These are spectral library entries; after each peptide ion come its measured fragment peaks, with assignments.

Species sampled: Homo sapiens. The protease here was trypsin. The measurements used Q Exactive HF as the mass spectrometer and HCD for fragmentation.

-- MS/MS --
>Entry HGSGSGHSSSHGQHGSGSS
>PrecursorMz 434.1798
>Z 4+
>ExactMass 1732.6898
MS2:
129.065 <4.5%>; 129.093 <4.3%>; 129.102 <100.0%>; 130.085 <12.9%>; 145.060 <18.3%> internal GS; 147.112 <14.8%>; 157.060 <31.8%>; 167.092 <20.7%> a2
175.071 <26.0%> y2-H2O; 175.118 <12.4%>; 184.071 <4.9%> internal GSG-H2O; 186.123 <6.4%>; 193.081 <16.5%> y2; 195.071 <4.3%>; 195.087 <70.9%> b2; 202.082 <4.2%> internal GSG
207.087 <4.1%> internal HS-H2O; 214.081 <4.8%>; 216.133 <13.9%>; 225.097 <5.4%> internal HS; 232.093 <5.2%> y3-H2O; 264.109 <4.9%> b3-H2O; 282.119 <14.1%> b3; 296.632 <31.5%>
306.158 <5.0%>; 310.630 <35.4%> b7++; 331.143 <5.6%>; 339.139 <12.8%> b4; 354.147 <15.4%> b8++; 376.662 <4.2%>; 380.167 <7.2%> internal GQHG; 388.658 <6.5%> b9-H2O++
397.173 <4.3%>; 398.173 <4.4%>; 408.163 <5.7%> b5-H2O; 426.175 <12.4%> b5; 432.176 <5.7%> b10-H2O++; 438.190 <5.8%>; 438.856 <4.1%>; 441.176 <6.7%> b10++
443.298 <7.3%>; 455.199 <13.4%> a6; 465.183 <20.3%> b6-H2O; 466.529 <14.7%> b15+++; 467.200 <4.7%>; 483.193 <41.3%> b6; 495.711 <13.3%>; 495.868 <4.3%>
508.876 <4.6%>; 512.799 <5.1%>; 514.546 <5.1%> b17+++; 524.225 <4.3%>; 537.325 <4.3%>; 542.808 <6.0%>; 584.242 <4.2%>; 588.244 <5.0%>
593.245 <13.3%> b13-H2O++; 602.248 <15.4%> b13++; 620.257 <4.6%> b7; 632.254 <4.8%>; 652.349 <4.7%>; 835.351 <6.2%> y9-H2O; 869.475 <5.6%>; 904.354 <5.2%>
Confidence: 99%